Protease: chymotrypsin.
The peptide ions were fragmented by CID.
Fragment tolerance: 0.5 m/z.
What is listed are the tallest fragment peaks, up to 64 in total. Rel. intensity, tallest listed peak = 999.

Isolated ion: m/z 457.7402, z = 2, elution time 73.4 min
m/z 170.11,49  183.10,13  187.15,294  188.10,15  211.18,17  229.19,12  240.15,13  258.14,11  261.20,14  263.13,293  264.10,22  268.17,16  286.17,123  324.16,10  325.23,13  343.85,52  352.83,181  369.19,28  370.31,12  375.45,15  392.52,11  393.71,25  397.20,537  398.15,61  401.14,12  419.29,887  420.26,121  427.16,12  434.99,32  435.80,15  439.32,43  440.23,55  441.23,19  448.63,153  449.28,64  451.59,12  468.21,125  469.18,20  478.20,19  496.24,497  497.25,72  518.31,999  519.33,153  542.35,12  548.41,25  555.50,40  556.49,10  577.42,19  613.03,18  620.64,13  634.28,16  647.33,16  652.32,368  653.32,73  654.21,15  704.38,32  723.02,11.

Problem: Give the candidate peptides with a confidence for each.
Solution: [-17.0265]-QVGEVRPF
Estimated confidence: 99%

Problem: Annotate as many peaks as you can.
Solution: 263.13 y2; 352.83 y6++; 369.19 a4; 397.20 b4; 398.15 b4 isotope; 419.29 y3; 420.26 y3 isotope; 448.63 p-H2O++; 468.21 a5; 496.24 b5; 497.25 b5 isotope; 518.31 y4; 519.33 y4 isotope; 652.32 b6; 653.32 b6 isotope; 704.38 y6

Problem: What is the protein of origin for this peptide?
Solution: Beta-1,4-glucuronyltransferase 1 (B4GAT1, O43505), residues 280 to 287.

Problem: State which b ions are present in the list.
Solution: b4, b5 and b6.

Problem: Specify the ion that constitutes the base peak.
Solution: At m/z 518.31: y4, corresponding to the last 4 residues (VRPF), charge 1+.